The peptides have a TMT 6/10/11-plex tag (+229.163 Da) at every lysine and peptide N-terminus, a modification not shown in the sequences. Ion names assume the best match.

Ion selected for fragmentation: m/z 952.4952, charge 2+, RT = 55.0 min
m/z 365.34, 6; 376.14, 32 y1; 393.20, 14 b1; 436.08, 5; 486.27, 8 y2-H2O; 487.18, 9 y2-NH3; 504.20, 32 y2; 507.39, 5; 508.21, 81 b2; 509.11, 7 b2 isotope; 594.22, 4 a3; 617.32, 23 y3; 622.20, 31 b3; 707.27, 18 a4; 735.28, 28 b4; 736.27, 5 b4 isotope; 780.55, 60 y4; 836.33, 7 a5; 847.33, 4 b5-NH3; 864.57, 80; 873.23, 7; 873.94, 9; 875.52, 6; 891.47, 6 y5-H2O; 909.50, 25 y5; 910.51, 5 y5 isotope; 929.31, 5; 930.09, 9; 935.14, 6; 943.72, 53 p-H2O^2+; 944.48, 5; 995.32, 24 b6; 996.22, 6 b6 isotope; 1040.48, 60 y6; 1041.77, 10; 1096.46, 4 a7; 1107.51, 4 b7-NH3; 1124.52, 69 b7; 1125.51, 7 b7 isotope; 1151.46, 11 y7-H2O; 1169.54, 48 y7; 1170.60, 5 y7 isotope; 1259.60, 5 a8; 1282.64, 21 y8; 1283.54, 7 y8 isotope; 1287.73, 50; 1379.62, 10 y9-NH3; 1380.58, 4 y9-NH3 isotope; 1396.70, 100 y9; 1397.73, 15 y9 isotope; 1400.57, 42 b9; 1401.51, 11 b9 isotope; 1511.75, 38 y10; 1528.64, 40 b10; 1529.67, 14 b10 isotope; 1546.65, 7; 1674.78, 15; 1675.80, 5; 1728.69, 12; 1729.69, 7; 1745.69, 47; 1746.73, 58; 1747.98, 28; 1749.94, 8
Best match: YDNLEMEYLQK
Confidence in the match: 0.99
Mods: only the fixed ones; Elemental formula: C80[13C]8H136N16[15N]2O26S; Calculated mass: 1902.9803 Da; Mass error: -2.3 ppm; Matched intensity: 72%; Bonds covered: 10 of 10; From protein: Nuclear pore complex protein Nup133 (NUP133, Q8WUM0); Organism: Homo sapiens; Precursor neutral mass: 1902.976 Da

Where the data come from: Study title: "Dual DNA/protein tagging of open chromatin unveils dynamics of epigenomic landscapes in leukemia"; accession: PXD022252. The specimen is from Homo sapiens. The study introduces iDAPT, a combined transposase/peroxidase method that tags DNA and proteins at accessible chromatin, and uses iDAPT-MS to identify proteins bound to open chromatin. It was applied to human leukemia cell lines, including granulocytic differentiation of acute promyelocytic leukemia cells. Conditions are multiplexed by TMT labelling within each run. Recorded for this sample: material: nuclear lysate; extract: streptavidin enrichment of biotin-tagged chromatin proteins. Proteins were digested with trypsin. The fragmentation method was CID, and the measurements were made on LTQ Orbitrap. Expect fragment mass errors of up to 0.5 m/z.